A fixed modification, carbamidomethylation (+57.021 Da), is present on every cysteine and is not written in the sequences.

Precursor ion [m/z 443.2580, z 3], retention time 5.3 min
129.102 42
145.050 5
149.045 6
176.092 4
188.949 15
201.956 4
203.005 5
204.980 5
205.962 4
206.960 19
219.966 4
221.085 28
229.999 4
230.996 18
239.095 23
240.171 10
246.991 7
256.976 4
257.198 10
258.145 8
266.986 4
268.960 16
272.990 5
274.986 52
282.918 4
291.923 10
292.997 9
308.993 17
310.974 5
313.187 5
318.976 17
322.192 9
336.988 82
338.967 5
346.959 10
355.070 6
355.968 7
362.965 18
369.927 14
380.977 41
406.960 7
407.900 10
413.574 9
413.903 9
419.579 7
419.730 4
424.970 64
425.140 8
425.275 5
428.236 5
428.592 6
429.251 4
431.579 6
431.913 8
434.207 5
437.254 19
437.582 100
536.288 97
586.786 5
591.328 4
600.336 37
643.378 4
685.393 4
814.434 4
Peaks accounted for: y3 +PAA at 258.145 | y6 +EKK at 643.378 | y6^2 at 322.192 | y10^2 at 536.288 | y11^2 +K at 600.336 | b2 +KK at 257.198 | b2^2 at 129.102 | b6 at 685.393 | b7 +E at 814.434 | y6-H2O^2 at 313.187 | y8-H2O^2 at 428.236 | y11-H2O^2 at 591.328 | b2-NH3 at 240.171 | p-H2O^3 at 437.254 | p-NH3^3 at 437.582
Call: KKPTTEEKKPAA 90%
Modifications: none | Error: +1.1 ppm | Explained intensity: 36% | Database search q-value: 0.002 | Protein match: Large ribosomal subunit protein uL4 (RPL4, P36578) | Protein positions: 416-427 | Measured neutral mass: 1326.752 Da | Order taken from the database: P3-E6, P10-A12

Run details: Species of origin: Homo sapiens. Sample details: strain: A375; material: melanoma cells; genotype: wild type; extract: MHC class I immunopeptides (mild acid elution); method: Orbitrap Astral, data dependent acquisition. The peptides were not produced by a protease digestion step. Fragmentation method: HCD.